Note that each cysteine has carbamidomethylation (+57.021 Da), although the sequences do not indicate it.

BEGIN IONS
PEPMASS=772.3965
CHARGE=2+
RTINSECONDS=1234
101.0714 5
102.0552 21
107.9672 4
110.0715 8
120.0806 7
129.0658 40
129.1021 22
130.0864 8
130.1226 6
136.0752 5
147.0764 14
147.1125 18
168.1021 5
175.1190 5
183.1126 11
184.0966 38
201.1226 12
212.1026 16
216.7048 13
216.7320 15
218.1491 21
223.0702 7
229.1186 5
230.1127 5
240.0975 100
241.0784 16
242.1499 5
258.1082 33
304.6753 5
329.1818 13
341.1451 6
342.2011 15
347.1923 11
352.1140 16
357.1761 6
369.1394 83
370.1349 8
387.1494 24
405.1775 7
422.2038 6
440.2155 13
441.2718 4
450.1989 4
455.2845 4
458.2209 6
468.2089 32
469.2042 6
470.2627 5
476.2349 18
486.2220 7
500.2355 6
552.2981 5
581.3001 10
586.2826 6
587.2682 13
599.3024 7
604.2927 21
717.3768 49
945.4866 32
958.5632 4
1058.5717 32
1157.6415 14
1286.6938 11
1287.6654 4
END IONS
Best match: EQEVLK[Succinyl]LQEEAK
Assignment confidence: 99%
Elemental formula: C66H110N16O26; Calculated monoisotopic mass: 1542.7777 Da; Precursor mass error: +0.5 ppm; Bonds covered: 10 of 11; Source protein: Small ribosomal subunit protein mS26 (Mrps26, Q80ZS3); Protein positions: 154-165; Taxon: Mus musculus
Fragment annotation: immonium Q = 101.07 | a1 = 102.06 | y1-H2O = 129.10 | y1-NH3 = 130.09 | y1 = 147.11 | y2-NH3 = 201.12 | y2 = 218.15 | internal EV = 229.12 | a2 = 230.11 | b2-H2O = 240.10 | b2-NH3 = 241.08 | internal LQ = 242.15 | b2 = 258.11 | y3-H2O = 329.18 | internal LK[Succinyl] = 342.20 | y3 = 347.19 | internal QEV = 357.18 | b3-H2O = 369.14 | b3 = 387.15 | internal VLK[Succinyl] = 441.27 | internal LK[Succinyl]L = 455.28 | y4-H2O = 458.22 | b4-H2O = 468.21 | internal K[Succinyl]LQ = 470.26 | y4 = 476.23 | b4 = 486.22 | internal LQEE = 500.24 | y5-H2O = 586.28 | y5-NH3 = 587.27 | b5 = 599.30 | y5 = 604.29 | y6 = 717.38 | y7 = 945.49 | y8 = 1058.57 | y9 = 1157.64 | y10 = 1286.69

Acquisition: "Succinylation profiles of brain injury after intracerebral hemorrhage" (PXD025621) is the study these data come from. This sample is of Mus musculus origin. Conditions of this sample: strain: C57BL/6; material: brain tissue; treatment: sham (saline injection); time: 3 days after surgery; extract: succinyllysine-enriched peptides. The sample was digested using trypsin. Spectra were acquired by HCD fragmentation; the instrument was Q Exactive HF.